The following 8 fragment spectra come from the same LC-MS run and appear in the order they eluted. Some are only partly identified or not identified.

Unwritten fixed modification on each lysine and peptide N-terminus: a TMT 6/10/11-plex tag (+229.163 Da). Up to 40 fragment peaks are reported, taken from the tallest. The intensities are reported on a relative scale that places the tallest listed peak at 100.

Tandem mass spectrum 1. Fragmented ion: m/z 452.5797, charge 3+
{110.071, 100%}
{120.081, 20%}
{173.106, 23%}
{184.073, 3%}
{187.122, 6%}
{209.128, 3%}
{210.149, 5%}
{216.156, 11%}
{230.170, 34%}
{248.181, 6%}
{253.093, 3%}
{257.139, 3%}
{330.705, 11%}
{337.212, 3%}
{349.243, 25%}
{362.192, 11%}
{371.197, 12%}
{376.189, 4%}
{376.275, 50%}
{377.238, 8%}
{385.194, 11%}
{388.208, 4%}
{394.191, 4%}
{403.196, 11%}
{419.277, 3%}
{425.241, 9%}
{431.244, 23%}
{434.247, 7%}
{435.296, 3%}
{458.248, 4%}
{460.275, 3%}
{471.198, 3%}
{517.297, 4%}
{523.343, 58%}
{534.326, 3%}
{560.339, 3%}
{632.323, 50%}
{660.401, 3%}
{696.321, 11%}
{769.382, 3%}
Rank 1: FM[+15.9949]GDHFK (possible)
Ions assigned:
{110.071, 100%} [imm. H]
{120.081, 20%} [imm. F]
{173.106, 23%} [none]
{184.073, 3%} [none]
{187.122, 6%} [none]
{209.128, 3%} [none]
{210.149, 5%} [none]
{216.156, 11%} [none]
{230.170, 34%} [whole tag]
{248.181, 6%} [none]
{253.093, 3%} [int. DH]
{257.139, 3%} [none]
{330.705, 11%} [y3++]
{337.212, 3%} [none]
{349.243, 25%} [a1]
{362.192, 11%} [none]
{371.197, 12%} [none]
{376.189, 4%} [none]
{376.275, 50%} [y1]
{377.238, 8%} [b1]
{385.194, 11%} [none]
{388.208, 4%} [none]
{394.191, 4%} [none]
{403.196, 11%} [none]
{419.277, 3%} [none]
{425.241, 9%} [none]
{431.244, 23%} [precursor-CH4SO+++]
{434.247, 7%} [none]
{435.296, 3%} [none]
{458.248, 4%} [none]
{460.275, 3%} [b2-CH4SO]
{471.198, 3%} [none]
{517.297, 4%} [b3-CH4SO]
{523.343, 58%} [y2]
{534.326, 3%} [none]
{560.339, 3%} [none]
{632.323, 50%} [b4-CH4SO]
{660.401, 3%} [y3]
{696.321, 11%} [b4]
{769.382, 3%} [b5-CH4SO]

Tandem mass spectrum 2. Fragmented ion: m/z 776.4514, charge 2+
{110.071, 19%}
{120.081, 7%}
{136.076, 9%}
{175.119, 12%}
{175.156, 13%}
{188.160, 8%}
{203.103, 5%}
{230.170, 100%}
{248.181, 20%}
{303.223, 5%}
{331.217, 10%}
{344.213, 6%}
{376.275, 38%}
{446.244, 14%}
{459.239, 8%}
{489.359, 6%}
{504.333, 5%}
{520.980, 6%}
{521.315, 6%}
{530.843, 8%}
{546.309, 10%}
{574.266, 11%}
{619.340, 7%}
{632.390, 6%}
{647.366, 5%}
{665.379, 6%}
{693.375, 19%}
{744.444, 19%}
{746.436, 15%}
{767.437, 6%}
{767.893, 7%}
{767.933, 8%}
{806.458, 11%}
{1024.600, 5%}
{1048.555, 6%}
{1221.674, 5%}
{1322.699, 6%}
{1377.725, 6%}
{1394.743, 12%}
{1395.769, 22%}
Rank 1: TNTFINQQK (confident)
Theoretical neutral mass: 1550.8822 Da
Ions assigned:
{110.071, 19%} [none]
{120.081, 7%} [imm. F]
{136.076, 9%} [none]
{175.119, 12%} [none]
{175.156, 13%} [none]
{188.160, 8%} [none]
{203.103, 5%} [none]
{230.170, 100%} [whole tag]
{248.181, 20%} [none]
{303.223, 5%} [a1]
{331.217, 10%} [b1]
{344.213, 6%} [none]
{376.275, 38%} [y1]
{446.244, 14%} [none]
{459.239, 8%} [none]
{489.359, 6%} [none]
{504.333, 5%} [y2]
{520.980, 6%} [none]
{521.315, 6%} [none]
{530.843, 8%} [none]
{546.309, 10%} [b3]
{574.266, 11%} [none]
{619.340, 7%} [none]
{632.390, 6%} [y3]
{647.366, 5%} [none]
{665.379, 6%} [a4]
{693.375, 19%} [b4]
{744.444, 19%} [none]
{746.436, 15%} [y4]
{767.437, 6%} [precursor-H2O++]
{767.893, 7%} [none]
{767.933, 8%} [precursor-NH3++]
{806.458, 11%} [b5]
{1024.600, 5%} [none]
{1048.555, 6%} [b7]
{1221.674, 5%} [y8]
{1322.699, 6%} [none]
{1377.725, 6%} [none]
{1394.743, 12%} [none]
{1395.769, 22%} [none]

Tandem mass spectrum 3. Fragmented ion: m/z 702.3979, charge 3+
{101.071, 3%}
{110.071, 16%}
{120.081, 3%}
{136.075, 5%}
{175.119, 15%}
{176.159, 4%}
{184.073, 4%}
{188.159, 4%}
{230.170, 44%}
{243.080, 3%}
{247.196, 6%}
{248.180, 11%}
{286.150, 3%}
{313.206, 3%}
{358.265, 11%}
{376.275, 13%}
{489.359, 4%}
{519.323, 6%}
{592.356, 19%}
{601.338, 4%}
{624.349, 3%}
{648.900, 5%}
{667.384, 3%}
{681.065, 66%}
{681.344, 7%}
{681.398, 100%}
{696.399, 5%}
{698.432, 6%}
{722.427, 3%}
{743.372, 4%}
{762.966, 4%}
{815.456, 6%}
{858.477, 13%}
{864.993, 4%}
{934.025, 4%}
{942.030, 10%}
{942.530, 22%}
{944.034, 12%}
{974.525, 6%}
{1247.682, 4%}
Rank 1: M[+15.9949]VGEKLDLVQSQQR (likely)
Ions assigned:
{101.071, 3%} [imm. Q]
{110.071, 16%} [none]
{120.081, 3%} [none]
{136.075, 5%} [none]
{175.119, 15%} [y1]
{176.159, 4%} [none]
{184.073, 4%} [none]
{188.159, 4%} [none]
{230.170, 44%} [whole tag]
{243.080, 3%} [none]
{247.196, 6%} [none]
{248.180, 11%} [none]
{286.150, 3%} [y2-NH3]
{313.206, 3%} [none]
{358.265, 11%} [none]
{376.275, 13%} [none]
{489.359, 4%} [none]
{519.323, 6%} [none]
{592.356, 19%} [none]
{601.338, 4%} [none]
{624.349, 3%} [b7++]
{648.900, 5%} [none]
{667.384, 3%} [none]
{681.065, 66%} [precursor-CH4SO+++]
{681.344, 7%} [none]
{681.398, 100%} [precursor-CH4SO+++ 13C]
{696.399, 5%} [precursor-H2O+++]
{698.432, 6%} [none]
{722.427, 3%} [y10++]
{743.372, 4%} [none]
{762.966, 4%} [none]
{815.456, 6%} [y12++]
{858.477, 13%} [y7]
{864.993, 4%} [y13++]
{934.025, 4%} [none]
{942.030, 10%} [none]
{942.530, 22%} [none]
{944.034, 12%} [none]
{974.525, 6%} [none]
{1247.682, 4%} [none]

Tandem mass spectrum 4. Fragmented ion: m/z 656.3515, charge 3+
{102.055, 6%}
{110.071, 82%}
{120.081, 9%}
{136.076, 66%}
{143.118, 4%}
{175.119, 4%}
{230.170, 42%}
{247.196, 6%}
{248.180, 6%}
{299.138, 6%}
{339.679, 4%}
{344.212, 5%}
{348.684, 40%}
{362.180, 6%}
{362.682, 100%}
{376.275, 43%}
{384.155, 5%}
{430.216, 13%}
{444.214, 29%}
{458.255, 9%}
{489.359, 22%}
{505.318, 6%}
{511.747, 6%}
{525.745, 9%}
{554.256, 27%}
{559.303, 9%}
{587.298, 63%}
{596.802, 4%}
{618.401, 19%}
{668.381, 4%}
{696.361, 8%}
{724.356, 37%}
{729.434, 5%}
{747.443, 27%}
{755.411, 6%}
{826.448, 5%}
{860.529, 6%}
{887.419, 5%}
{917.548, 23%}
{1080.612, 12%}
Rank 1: NNEHYYGIEEIK (confident)
Theoretical neutral mass: 1966.0202 Da
Ions assigned:
{102.055, 6%} [imm. E]
{110.071, 82%} [imm. H]
{120.081, 9%} [none]
{136.076, 66%} [imm. Y]
{143.118, 4%} [none]
{175.119, 4%} [none]
{230.170, 42%} [whole tag]
{247.196, 6%} [none]
{248.180, 6%} [none]
{299.138, 6%} [none]
{339.679, 4%} [none]
{344.212, 5%} [b1]
{348.684, 40%} [none]
{362.180, 6%} [none]
{362.682, 100%} [b4++]
{376.275, 43%} [y1]
{384.155, 5%} [int. YYG]
{430.216, 13%} [none]
{444.214, 29%} [b5++]
{458.255, 9%} [b2]
{489.359, 22%} [y2]
{505.318, 6%} [none]
{511.747, 6%} [none]
{525.745, 9%} [b6++]
{554.256, 27%} [b7++]
{559.303, 9%} [a3]
{587.298, 63%} [b3]
{596.802, 4%} [none]
{618.401, 19%} [y3]
{668.381, 4%} [none]
{696.361, 8%} [a4]
{724.356, 37%} [b4]
{729.434, 5%} [y4-H2O]
{747.443, 27%} [y4]
{755.411, 6%} [none]
{826.448, 5%} [none]
{860.529, 6%} [y5]
{887.419, 5%} [b5]
{917.548, 23%} [y6]
{1080.612, 12%} [y7]

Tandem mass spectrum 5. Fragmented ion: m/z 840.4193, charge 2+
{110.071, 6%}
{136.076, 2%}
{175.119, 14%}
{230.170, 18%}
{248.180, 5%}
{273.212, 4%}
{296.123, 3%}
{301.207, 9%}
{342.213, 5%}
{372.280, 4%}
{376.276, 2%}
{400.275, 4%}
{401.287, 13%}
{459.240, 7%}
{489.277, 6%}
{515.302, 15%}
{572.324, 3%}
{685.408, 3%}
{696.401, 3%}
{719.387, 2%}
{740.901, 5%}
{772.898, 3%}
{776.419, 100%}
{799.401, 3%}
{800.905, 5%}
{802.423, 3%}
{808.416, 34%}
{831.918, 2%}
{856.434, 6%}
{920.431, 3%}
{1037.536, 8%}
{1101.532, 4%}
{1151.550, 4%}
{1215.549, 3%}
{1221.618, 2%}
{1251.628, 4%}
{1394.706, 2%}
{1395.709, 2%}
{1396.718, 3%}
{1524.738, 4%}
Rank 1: AVDSGM[+15.9949]NPM[+15.9949]DLLR (confident)
Theoretical neutral mass: 1678.8221 Da
Ions assigned:
{110.071, 6%} [none]
{136.076, 2%} [none]
{175.119, 14%} [y1]
{230.170, 18%} [whole tag]
{248.180, 5%} [none]
{273.212, 4%} [a1]
{296.123, 3%} [none]
{301.207, 9%} [b1]
{342.213, 5%} [none]
{372.280, 4%} [a2]
{376.276, 2%} [none]
{400.275, 4%} [b2]
{401.287, 13%} [y3]
{459.240, 7%} [none]
{489.277, 6%} [none]
{515.302, 15%} [b3]
{572.324, 3%} [none]
{685.408, 3%} [none]
{696.401, 3%} [y6-CH4SO]
{719.387, 2%} [none]
{740.901, 5%} [none]
{772.898, 3%} [none]
{776.419, 100%} [none]
{799.401, 3%} [none]
{800.905, 5%} [none]
{802.423, 3%} [none]
{808.416, 34%} [precursor-CH4SO++]
{831.918, 2%} [none]
{856.434, 6%} [y7-H2O]
{920.431, 3%} [b7]
{1037.536, 8%} [none]
{1101.532, 4%} [y10-CH4SO]
{1151.550, 4%} [none]
{1215.549, 3%} [b10-CH4SO]
{1221.618, 2%} [none]
{1251.628, 4%} [none]
{1394.706, 2%} [none]
{1395.709, 2%} [none]
{1396.718, 3%} [none]
{1524.738, 4%} [none]

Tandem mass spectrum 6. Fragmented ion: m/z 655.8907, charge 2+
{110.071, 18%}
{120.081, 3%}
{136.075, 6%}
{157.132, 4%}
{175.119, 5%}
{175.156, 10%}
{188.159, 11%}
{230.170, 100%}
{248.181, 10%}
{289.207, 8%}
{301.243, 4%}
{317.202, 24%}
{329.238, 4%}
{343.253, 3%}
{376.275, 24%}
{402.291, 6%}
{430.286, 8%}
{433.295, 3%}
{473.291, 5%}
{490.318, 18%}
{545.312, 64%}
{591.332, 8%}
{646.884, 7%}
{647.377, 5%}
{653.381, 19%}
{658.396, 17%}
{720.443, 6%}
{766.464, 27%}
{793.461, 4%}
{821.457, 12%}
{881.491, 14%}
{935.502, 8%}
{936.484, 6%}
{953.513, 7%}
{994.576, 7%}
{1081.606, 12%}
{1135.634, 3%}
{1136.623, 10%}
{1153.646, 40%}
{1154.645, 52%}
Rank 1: SIDIYNK (likely); alternatively SLDIYNK (unlikely)
Ions assigned for the first candidate:
{110.071, 18%} [none]
{120.081, 3%} [none]
{136.075, 6%} [imm. Y]
{157.132, 4%} [none]
{175.119, 5%} [none]
{175.156, 10%} [none]
{188.159, 11%} [none]
{230.170, 100%} [whole tag]
{248.181, 10%} [none]
{289.207, 8%} [a1]
{301.243, 4%} [none]
{317.202, 24%} [b1]
{329.238, 4%} [none]
{343.253, 3%} [none]
{376.275, 24%} [y1]
{402.291, 6%} [a2]
{430.286, 8%} [b2]
{433.295, 3%} [none]
{473.291, 5%} [y2-NH3]
{490.318, 18%} [y2]
{545.312, 64%} [b3]
{591.332, 8%} [none]
{646.884, 7%} [precursor-H2O++]
{647.377, 5%} [precursor-NH3++]
{653.381, 19%} [y3]
{658.396, 17%} [b4]
{720.443, 6%} [none]
{766.464, 27%} [y4]
{793.461, 4%} [a5]
{821.457, 12%} [b5]
{881.491, 14%} [y5]
{935.502, 8%} [b6]
{936.484, 6%} [none]
{953.513, 7%} [none]
{994.576, 7%} [y6]
{1081.606, 12%} [none]
{1135.634, 3%} [none]
{1136.623, 10%} [none]
{1153.646, 40%} [none]
{1154.645, 52%} [none]

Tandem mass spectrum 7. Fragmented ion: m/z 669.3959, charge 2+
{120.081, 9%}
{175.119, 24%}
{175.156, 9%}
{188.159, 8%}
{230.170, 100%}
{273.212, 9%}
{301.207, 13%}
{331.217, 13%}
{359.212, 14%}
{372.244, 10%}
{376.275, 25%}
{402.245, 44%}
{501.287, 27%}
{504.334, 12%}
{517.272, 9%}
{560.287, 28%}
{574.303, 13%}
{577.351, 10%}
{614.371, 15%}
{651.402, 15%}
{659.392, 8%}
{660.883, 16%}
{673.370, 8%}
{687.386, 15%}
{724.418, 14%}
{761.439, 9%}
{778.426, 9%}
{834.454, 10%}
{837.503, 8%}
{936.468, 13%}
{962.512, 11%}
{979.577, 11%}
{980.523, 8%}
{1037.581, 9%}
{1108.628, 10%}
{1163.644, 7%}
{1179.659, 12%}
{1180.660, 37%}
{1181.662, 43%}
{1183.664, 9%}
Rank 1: ETNLFQK (likely)
Ions assigned:
{120.081, 9%} [imm. F]
{175.119, 24%} [none]
{175.156, 9%} [none]
{188.159, 8%} [none]
{230.170, 100%} [whole tag]
{273.212, 9%} [none]
{301.207, 13%} [none]
{331.217, 13%} [a1]
{359.212, 14%} [b1]
{372.244, 10%} [none]
{376.275, 25%} [y1]
{402.245, 44%} [none]
{501.287, 27%} [none]
{504.334, 12%} [y2]
{517.272, 9%} [none]
{560.287, 28%} [none]
{574.303, 13%} [b3]
{577.351, 10%} [none]
{614.371, 15%} [none]
{651.402, 15%} [y3]
{659.392, 8%} [a4]
{660.883, 16%} [precursor-NH3++]
{673.370, 8%} [none]
{687.386, 15%} [b4]
{724.418, 14%} [none]
{761.439, 9%} [none]
{778.426, 9%} [none]
{834.454, 10%} [b5]
{837.503, 8%} [none]
{936.468, 13%} [none]
{962.512, 11%} [b6]
{979.577, 11%} [y6]
{980.523, 8%} [none]
{1037.581, 9%} [none]
{1108.628, 10%} [none]
{1163.644, 7%} [none]
{1179.659, 12%} [none]
{1180.660, 37%} [none]
{1181.662, 43%} [none]
{1183.664, 9%} [none]

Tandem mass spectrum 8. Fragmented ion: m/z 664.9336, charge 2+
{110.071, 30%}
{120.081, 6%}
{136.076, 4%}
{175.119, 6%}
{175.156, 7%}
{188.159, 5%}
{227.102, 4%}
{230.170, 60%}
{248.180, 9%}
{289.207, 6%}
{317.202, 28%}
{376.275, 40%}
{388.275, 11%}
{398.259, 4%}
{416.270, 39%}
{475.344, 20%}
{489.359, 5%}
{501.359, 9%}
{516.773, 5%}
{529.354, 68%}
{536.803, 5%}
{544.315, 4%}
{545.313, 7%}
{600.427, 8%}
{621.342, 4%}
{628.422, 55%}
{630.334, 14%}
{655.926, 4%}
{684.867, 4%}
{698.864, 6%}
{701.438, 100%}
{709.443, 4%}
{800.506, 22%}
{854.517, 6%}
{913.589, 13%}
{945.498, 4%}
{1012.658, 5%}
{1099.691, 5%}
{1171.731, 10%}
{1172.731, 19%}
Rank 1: SVIVPEVK (probable)
Theoretical neutral mass: 1327.8481 Da
Ions assigned:
{110.071, 30%} [none]
{120.081, 6%} [none]
{136.076, 4%} [none]
{175.119, 6%} [none]
{175.156, 7%} [none]
{188.159, 5%} [none]
{227.102, 4%} [int. PE]
{230.170, 60%} [whole tag]
{248.180, 9%} [none]
{289.207, 6%} [a1]
{317.202, 28%} [b1]
{376.275, 40%} [y1]
{388.275, 11%} [a2]
{398.259, 4%} [b2-H2O]
{416.270, 39%} [b2]
{475.344, 20%} [y2]
{489.359, 5%} [none]
{501.359, 9%} [a3]
{516.773, 5%} [none]
{529.354, 68%} [b3]
{536.803, 5%} [none]
{544.315, 4%} [none]
{545.313, 7%} [none]
{600.427, 8%} [a4]
{621.342, 4%} [none]
{628.422, 55%} [b4]
{630.334, 14%} [none]
{655.926, 4%} [precursor-H2O++]
{684.867, 4%} [none]
{698.864, 6%} [none]
{701.438, 100%} [y4]
{709.443, 4%} [none]
{800.506, 22%} [y5]
{854.517, 6%} [b6]
{913.589, 13%} [y6]
{945.498, 4%} [none]
{1012.658, 5%} [y7]
{1099.691, 5%} [none]
{1171.731, 10%} [none]
{1172.731, 19%} [none]

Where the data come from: The specimen is from Plasmodium falciparum. The study characterises the rhoptry protein ARO and its interacting protein AIP in Plasmodium falciparum and their role in red blood cell invasion. Proximity biotinylation (DiQ-BioID) was used: parasites expressing PfAIP-2xFKBP-GFP and a mCherry-FRB-BirA* ligase were split into rapalog-treated and untreated cultures, biotinylated proteins were enriched and compared by TMT labelling. The sample: material: schizont-infected erythrocytes; genotype: PfAIP-2xFKBP-GFP with mCherry-FRB-BirA* ligase; extract: streptavidin enrichment of biotinylated proteins; method: TMT labelling, nanoLC-MS/MS Q Exactive Plus, positive DDA; mixed samples: rapalog-treated and untreated. The enzyme used for digestion was trypsin.